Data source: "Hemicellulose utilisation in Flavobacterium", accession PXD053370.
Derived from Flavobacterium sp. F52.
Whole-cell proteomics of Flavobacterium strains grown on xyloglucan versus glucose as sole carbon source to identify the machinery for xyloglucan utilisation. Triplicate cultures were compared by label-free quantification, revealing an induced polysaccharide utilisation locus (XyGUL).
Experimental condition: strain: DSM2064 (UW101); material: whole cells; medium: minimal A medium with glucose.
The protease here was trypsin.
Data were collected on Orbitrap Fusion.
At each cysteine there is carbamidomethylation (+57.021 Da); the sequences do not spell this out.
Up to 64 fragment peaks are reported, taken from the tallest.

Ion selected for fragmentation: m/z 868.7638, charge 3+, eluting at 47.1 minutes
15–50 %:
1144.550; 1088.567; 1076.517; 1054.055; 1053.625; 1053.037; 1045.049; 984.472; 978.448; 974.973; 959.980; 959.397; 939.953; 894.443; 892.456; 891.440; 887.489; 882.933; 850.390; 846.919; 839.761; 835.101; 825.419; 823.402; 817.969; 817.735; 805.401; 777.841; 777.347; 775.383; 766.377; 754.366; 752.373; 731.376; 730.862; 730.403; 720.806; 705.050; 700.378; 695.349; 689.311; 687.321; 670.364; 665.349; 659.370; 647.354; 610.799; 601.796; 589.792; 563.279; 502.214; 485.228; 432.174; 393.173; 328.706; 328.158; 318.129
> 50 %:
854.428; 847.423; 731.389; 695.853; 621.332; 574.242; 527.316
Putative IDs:
1. NSETAALYQQLGLASYAAMEAFVR (prob. 90%)
Formula: C115H178N30O37S
Theoretical neutral mass: 2603.2690 Da
Mass error: +0.2 ppm
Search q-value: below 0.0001
Precursor neutral mass: 2603.270 Da
Stretches of unproven order: N1-T4, Q10-A14, S15-Y16, E20-R24
Fragment ions: 432.17 is b4, 574.24 is b6, 621.33 is y5, 687.32 is b7, 752.37 is y6, 805.40 is y7-H2O, 823.40 is y7, 850.39 is b8, 894.44 is y8, 978.45 is b9, 1144.55 is y10
Likely co-fragmented peptide: DSDLAGFNSDRFDIPLLAEELLR/3 at m/z 869.44, with 502.21 is b5, 659.37 is y5, 730.40 is y6, 1053.63 is y9